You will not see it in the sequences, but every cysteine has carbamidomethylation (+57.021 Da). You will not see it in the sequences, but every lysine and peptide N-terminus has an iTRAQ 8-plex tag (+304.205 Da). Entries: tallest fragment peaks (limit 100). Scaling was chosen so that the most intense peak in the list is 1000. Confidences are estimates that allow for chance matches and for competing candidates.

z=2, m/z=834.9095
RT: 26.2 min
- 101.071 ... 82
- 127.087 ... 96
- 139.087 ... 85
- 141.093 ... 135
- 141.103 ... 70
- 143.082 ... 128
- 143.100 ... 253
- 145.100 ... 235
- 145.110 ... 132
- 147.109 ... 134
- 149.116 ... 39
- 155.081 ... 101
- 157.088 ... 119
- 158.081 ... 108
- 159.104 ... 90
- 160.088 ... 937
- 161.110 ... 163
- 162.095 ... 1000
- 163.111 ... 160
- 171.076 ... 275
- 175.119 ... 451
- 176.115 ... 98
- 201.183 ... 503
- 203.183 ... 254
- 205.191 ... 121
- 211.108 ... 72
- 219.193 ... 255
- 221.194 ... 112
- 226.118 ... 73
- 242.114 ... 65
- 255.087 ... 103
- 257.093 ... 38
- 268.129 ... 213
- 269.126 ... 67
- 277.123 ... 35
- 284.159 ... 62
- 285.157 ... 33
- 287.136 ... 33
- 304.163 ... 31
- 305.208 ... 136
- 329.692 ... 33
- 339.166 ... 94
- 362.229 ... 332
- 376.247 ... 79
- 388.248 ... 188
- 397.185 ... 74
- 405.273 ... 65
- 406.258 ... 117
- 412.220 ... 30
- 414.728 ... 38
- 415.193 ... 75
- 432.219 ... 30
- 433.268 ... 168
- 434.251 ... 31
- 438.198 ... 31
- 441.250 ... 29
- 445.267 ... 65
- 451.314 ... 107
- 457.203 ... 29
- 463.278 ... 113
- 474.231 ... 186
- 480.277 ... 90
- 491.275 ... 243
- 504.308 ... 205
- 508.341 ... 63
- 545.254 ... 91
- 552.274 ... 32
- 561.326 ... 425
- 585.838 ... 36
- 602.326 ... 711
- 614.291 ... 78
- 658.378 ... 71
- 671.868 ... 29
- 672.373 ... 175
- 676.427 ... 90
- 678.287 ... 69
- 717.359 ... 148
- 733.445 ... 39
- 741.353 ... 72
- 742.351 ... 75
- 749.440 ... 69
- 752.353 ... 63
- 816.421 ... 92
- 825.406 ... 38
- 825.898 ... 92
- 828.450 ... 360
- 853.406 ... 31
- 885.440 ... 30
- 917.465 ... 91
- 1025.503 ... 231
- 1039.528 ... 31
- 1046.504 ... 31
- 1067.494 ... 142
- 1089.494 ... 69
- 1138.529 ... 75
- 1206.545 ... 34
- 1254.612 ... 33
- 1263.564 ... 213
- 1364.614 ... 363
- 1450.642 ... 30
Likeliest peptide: TGCETVDAVQER (0.99)
Molecular formula: C60[13C]7H113N20[15N]O26S; Monoisotopic mass: 1667.8092 Da; Error: -2.8 ppm; Explained intensity: 20%; Bonds covered: 11 of 11; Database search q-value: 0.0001; Organism: Homo sapiens; Precursor neutral mass: 1667.804 Da; Order not fixed by the main ion series: none
Assigned peaks:
- 175.119: y1
- 304.163: y2
- 432.219: y3
- 602.326: y5
- 717.359: y6
- 816.421: y7
- 917.465: y8
- 1046.504: y9
- 1206.545: y10
- 1263.564: y11
- 406.258: b1
- 463.278: b2
- 752.353: b4
- 853.406: b5
- 1067.494: b7
- 1138.529: b8
- 287.136: y2-NH3
- 415.193: y3-NH3
- 445.267: b2-H2O
- 825.406: a5
- 825.898: precursor-H2O²⁺
- 101.071: immonium Q

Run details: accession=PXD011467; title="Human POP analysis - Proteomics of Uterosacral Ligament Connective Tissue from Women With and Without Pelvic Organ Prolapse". Origin (species): Homo sapiens. Recorded for this sample: material: uterosacral ligament connective tissue. Protein digestion was performed with trypsin. Instrument: Q Exactive.